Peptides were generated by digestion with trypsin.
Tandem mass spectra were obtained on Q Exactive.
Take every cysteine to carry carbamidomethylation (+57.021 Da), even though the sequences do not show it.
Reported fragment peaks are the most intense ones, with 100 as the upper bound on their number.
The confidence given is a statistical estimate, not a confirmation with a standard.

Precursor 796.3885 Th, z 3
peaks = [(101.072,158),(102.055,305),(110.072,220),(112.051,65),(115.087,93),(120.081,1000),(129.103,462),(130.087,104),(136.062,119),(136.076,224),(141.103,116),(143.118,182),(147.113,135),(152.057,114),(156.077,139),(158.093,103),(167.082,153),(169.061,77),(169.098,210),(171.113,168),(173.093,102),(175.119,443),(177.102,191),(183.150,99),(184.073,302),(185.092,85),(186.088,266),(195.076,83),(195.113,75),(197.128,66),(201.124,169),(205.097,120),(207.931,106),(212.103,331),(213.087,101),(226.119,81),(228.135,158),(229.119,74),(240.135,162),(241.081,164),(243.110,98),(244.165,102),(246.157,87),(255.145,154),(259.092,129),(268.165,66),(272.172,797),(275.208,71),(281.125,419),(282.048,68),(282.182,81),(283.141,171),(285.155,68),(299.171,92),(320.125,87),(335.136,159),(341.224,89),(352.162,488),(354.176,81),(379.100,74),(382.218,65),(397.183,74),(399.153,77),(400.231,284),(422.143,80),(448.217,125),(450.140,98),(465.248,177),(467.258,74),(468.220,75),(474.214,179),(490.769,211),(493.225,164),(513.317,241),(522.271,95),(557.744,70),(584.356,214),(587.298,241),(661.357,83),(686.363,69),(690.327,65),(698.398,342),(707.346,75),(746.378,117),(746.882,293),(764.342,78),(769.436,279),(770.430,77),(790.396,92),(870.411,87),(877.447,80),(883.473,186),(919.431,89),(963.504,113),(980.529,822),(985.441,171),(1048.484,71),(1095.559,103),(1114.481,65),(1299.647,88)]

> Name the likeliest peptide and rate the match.
S[+79.9663]NPALGQGLGIGFDPNANAIQPR [secure]

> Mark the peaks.
  101.07 imm(Q)
  120.08 imm(F)
  141.10 internal PA-CO
  143.12 internal LG-CO
  158.09 y1-NH3
  169.10 internal PA
  171.11 internal LG
  175.12 y1
  177.10 internal GF-CO
  184.07 b2-H3PO4
  185.09 internal DP-CO
  186.09 internal GQ
  205.10 internal GF
  212.10 internal NP
  213.09 internal DP
  226.12 internal QP
  228.14 internal GLG
  243.11 internal GQG
  255.15 y2-NH3
  272.17 y2
  281.13 b3-H3PO4
  282.05 b2
  282.18 internal PAL
  283.14 internal NPA
  299.17 internal LGQ
  320.13 internal GFD
  352.16 b4-H3PO4
  379.10 b3
  382.22 y3-H2O
  397.18 internal PNAN
  400.23 y3
  422.14 a4
  450.14 b4
  465.25 b5-H3PO4
  468.22 internal PNANA
  490.77 y9²⁺
  513.32 y4
  522.27 b6-H3PO4
  584.36 y5
  698.40 y6
  707.35 b8-H3PO4
  769.44 y7
  790.40 parent-H2O³⁺
  877.45 b10-H3PO4
  883.47 y8
  963.50 y9-NH3
  980.53 y9
  1095.56 y10
  1299.65 y12

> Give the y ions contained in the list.
y1, y2, y3, y4, y5, y6, y7, y8, y9, y10 and y12.

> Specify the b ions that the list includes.
b2, b3 and b4.

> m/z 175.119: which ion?
m/z 175.119 is assigned as y1, that is, the last residue (R), charge 1+.

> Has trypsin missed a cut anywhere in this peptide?
No missed cleavages.